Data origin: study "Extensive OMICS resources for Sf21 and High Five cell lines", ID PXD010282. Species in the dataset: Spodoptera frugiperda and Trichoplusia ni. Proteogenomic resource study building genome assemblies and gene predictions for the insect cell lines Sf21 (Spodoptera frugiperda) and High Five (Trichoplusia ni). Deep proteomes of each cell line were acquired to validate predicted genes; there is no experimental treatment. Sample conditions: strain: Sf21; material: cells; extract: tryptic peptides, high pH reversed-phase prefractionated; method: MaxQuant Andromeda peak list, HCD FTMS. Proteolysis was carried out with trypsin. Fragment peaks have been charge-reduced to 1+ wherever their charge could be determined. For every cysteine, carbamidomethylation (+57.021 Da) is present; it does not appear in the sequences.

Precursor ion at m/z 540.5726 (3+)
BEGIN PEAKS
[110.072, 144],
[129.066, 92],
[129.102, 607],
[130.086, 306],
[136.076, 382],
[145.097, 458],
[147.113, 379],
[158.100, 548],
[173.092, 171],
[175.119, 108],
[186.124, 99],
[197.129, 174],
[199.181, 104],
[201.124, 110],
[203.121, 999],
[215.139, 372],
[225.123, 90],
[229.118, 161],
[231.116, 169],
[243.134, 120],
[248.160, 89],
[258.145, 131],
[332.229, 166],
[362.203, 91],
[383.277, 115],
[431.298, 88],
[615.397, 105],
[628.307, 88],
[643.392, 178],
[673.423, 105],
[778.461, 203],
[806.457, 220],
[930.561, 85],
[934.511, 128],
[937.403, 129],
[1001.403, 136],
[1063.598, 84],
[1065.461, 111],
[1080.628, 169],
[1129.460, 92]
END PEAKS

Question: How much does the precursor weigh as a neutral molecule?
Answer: A neutral mass of 1618.696 Da follows from (m/z − 1.00728) × 3.

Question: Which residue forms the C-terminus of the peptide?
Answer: It is lysine (K).

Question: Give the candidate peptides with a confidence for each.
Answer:
1) MVELEQDM[+15.9949]HENTK [firm, 99%]

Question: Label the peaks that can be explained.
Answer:
mz,ion
110.07,H immonium
129.10,y_1-H2O
130.09,y_1-NH3
147.11,y_1
173.09,y_3-NH3²⁺
203.12,a_2
231.12,b_2
248.16,y_2
362.20,y_3
628.31,y_5
1001.40,y_8-NH3
1065.46,b_9-CH4SO
1129.46,b_9

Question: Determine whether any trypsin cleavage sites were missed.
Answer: No site was missed.